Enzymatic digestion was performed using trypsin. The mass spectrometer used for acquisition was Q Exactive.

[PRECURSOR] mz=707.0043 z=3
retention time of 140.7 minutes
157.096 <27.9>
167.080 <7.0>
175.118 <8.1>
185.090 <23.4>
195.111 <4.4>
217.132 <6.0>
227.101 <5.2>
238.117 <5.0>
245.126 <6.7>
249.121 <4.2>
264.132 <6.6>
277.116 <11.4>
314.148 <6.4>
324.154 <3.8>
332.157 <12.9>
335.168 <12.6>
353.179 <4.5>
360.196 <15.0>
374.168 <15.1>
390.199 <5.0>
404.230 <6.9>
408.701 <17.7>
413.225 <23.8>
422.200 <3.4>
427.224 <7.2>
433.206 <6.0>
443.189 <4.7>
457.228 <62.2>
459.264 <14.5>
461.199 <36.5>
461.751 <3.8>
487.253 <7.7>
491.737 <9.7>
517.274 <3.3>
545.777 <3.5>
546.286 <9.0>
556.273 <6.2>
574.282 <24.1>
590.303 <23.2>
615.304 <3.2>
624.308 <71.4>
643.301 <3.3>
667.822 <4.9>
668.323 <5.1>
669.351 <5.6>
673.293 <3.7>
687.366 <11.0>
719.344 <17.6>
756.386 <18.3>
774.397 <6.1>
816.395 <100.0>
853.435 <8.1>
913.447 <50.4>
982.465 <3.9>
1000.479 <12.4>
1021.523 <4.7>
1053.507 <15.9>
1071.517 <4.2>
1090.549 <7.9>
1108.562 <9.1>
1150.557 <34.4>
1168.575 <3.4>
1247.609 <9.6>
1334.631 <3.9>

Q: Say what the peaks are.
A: 175.118 is y1 | 360.196 is y3 | 459.264 is y4 | 590.303 is y5 | 719.344 is y6 | 816.395 is y7 | 408.701 is y7(2+) | 913.447 is y8 | 457.228 is y8(2+) | 673.293 is y12(2+) | 185.090 is b2 | 332.157 is b3 | 461.199 is b4 | 574.282 is b5 | 687.366 is b6 | 774.397 is b7 | 982.465 is y9-H3PO4 | 491.737 is y9-H3PO4(2+) | 1053.507 is y10-H3PO4 | 1150.557 is y11-H3PO4 | 1247.609 is y12-H3PO4 | 624.308 is y12-H3PO4(2+) | 1334.631 is y13-H3PO4 | 667.822 is y13-H3PO4(2+) | 167.080 is b2-H2O | 314.148 is b3-H2O | 443.189 is b4-H2O | 556.273 is b5-H2O | 669.351 is b6-H2O | 756.386 is b7-H2O | 853.435 is b8-H2O | 1021.523 is b10-H2O | 1108.562 is b11-H3PO4 | 157.096 is a2 | 433.206 is a4 | 546.286 is a5 | 195.111 is PP internal | 217.132 is PF-CO internal | 227.101 is PE internal | 245.126 is PF internal | 249.121 is FE-CO internal | 277.116 is FE internal | 324.154 is PPE internal | 353.179 is SPPA internal | 374.168 is PFE internal | 390.199 is FEI internal | 487.253 is PFEI internal | 668.323 is y13-H3PO4(2+) isotope

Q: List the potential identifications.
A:
* SPFEIISPPAS[Phospho]PPEMVGQR	98%

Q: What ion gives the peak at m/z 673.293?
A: At m/z 673.293: y12(2+), corresponding to the last 12 residues (PPASPPEMVGQR), charge 2+.